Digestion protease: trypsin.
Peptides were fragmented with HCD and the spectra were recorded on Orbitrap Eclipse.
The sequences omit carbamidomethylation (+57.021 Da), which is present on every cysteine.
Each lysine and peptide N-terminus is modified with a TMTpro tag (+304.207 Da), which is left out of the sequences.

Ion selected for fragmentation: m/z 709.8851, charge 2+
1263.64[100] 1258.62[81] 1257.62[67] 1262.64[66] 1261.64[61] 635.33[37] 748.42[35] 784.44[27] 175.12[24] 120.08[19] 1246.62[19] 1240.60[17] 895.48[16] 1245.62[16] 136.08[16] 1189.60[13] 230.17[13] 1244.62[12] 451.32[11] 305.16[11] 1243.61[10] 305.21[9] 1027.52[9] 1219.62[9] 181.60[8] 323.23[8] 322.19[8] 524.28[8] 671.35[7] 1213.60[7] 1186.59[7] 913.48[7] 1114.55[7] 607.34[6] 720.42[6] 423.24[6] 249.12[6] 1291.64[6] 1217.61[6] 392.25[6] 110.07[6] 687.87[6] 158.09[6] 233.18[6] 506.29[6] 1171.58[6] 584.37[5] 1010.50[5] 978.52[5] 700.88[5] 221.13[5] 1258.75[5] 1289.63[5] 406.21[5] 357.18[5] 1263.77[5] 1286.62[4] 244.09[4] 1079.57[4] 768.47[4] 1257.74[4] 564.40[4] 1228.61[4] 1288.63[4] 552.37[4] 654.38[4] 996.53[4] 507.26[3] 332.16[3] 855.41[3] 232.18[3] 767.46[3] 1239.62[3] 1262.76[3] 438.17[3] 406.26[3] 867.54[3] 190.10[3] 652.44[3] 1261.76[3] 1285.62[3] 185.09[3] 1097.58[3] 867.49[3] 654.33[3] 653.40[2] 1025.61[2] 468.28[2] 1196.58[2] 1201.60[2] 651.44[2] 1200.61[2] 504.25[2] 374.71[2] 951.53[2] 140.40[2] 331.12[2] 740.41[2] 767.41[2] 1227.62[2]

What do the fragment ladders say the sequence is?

The precursor sits at m/z 709.8851 with charge 2+, so the neutral mass is 1417.756 Da.

The y ladder begins at 19.018 (water plus a proton) and is read from the C-terminus:
y1 175.12: +156.10 = R
y2 322.19: +147.07 = F
y3 423.24: +101.05 = T
y4 524.28: +101.04 = T
y5 671.35: +147.07 = F
y6 784.44: +113.09 = L/I
y7 913.48: +129.04 = E
y8 1027.52: +114.04 = N
Taking the last y ion from MH+ leaves 391.24 = S with the terminal +304.21

b series, read from the N-terminus, starting from a proton (1.007):
b1 392.25: +391.24 = S with the terminal +304.21
b2 506.29: +114.04 = N
b3 635.33: +129.04 = E
b4 748.42: +113.09 = L/I
b5 895.48: +147.06 = F
b6 996.53: +101.05 = T
b7 1097.58: +101.05 = T
(MH+ - H2O) less the final b ion: 303.17 = possibly F + R (order not shown)

Record: peptide SNELFTTFR, matched; mass 1417.753 Da, calculated. The steps do not tell L from I, so the letters chosen there are not shown by the ladders.

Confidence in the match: 99%
Identified fragments: imm. F at 120.08 | y1-NH3 at 158.09 | y1 at 175.12 | y2-NH3 at 305.16 | intact tag at 305.21 | y2 at 322.19 | int(NEL) at 357.18 | b1 at 392.25 | y3-NH3 at 406.21 | y3 at 423.24 | int(NELF) at 504.25 | b2 at 506.29 | y4-NH3 at 507.26 | y4 at 524.28 | a3 at 607.34 | b3 at 635.33 | y5-NH3 at 654.33 | y5 at 671.35 | prec-H2O++ at 700.88 | a4 at 720.42 | b4 at 748.42 | y6-NH3 at 767.41 | y6 at 784.44 | a5 at 867.49 | b5 at 895.48 | y7 at 913.48 | b6-H2O at 978.52 | b6 at 996.53 | y8-NH3 at 1010.50 | y8 at 1027.52 | b7-H2O at 1079.57 | b7 at 1097.58 | b8-NH3 at 1227.62